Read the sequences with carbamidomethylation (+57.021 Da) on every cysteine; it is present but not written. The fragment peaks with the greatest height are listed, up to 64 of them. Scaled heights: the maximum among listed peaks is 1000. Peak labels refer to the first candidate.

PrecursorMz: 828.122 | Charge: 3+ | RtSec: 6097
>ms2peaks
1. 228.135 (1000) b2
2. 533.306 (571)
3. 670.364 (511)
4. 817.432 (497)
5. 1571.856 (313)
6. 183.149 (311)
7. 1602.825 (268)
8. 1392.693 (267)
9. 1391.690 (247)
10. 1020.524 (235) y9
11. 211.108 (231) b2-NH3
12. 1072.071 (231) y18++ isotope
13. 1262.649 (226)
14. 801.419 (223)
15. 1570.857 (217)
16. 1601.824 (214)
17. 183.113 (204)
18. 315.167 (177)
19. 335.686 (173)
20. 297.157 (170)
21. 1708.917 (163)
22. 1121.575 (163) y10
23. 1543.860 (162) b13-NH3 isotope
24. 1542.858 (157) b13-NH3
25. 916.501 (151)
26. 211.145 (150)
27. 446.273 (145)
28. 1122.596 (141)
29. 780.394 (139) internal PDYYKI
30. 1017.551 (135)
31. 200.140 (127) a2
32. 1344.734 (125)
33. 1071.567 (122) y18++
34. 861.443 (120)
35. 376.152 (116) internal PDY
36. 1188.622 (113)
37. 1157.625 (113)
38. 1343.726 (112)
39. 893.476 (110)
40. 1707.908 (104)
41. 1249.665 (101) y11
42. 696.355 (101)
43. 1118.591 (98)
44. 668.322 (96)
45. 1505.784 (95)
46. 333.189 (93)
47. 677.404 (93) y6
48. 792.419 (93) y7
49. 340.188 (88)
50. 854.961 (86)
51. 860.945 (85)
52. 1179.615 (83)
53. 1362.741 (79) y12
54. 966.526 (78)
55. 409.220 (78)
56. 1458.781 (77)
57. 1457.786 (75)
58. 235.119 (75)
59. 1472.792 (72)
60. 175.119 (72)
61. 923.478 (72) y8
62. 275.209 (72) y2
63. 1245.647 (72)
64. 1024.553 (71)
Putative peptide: LNLPDYYKIIKTPMDMGTIKK [99%]
Molecular formula: C114H188N26O31S2
Theoretical neutral mass: 2481.3375 Da
Intensity explained: 29%
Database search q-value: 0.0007
Species: Homo sapiens
Observed mass: 2481.344 Da
Order not fixed by the main ion series: L1-N2, P4-I9, M16-I19
Apparently also in the isolation window: LNSVQSSERPLFLVHPIEGSTTVFHSLASR/4 at m/z 827.94, with 175.119 y1, 315.167 b3, 333.189 y3, 446.273 y4, 533.306 y5, 670.364 y6, 817.432 y7, 916.501 y8, 1017.551 y9, 1118.591 y10, 1262.649 y12, 1391.690 y13, 1570.857 b14, 1601.824 y15

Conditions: This sample is of Homo sapiens origin. The sample: strain: HEK293T; material: Myc-BRD4 immunoprecipitate gel band; genotype: overexpression of Myc-BRD4. The proteins underwent trypsin digestion. How were the spectra acquired? On Orbitrap Fusion Lumos, using HCD.